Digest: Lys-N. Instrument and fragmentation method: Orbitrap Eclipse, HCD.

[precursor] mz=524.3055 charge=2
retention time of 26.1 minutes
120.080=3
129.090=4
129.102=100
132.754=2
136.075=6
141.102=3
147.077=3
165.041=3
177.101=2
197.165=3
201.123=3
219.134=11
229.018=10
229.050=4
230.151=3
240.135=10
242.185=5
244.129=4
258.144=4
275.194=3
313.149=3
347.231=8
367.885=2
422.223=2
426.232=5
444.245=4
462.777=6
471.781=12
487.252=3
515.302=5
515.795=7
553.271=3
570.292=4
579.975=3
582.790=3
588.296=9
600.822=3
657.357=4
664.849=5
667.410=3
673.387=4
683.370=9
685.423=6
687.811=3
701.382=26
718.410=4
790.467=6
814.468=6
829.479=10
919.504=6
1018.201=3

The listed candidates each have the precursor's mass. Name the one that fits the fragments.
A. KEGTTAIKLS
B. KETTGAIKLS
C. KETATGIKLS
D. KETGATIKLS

Answer: D (KETGATIKLS). How many b and y ions match? 9 for A, 9 for B, 9 for C and 11 for D.

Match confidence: very strong
Ions assigned: 201.123 y2-H2O | 219.134 y2 | 230.151 a2 | 240.135 b2-H2O | 244.129 b5²⁺ | 258.144 b2 | 347.231 y3 | 462.777 b9-H2O²⁺ | 471.781 b9²⁺ | 487.252 b5 | 515.302 precursor-H2O²⁺ | 515.795 precursor-NH3²⁺ | 570.292 b6-H2O | 588.296 b6 | 673.387 a7 | 683.370 b7-H2O | 701.382 b7 | 790.467 y8 | 829.479 b8 | 919.504 y9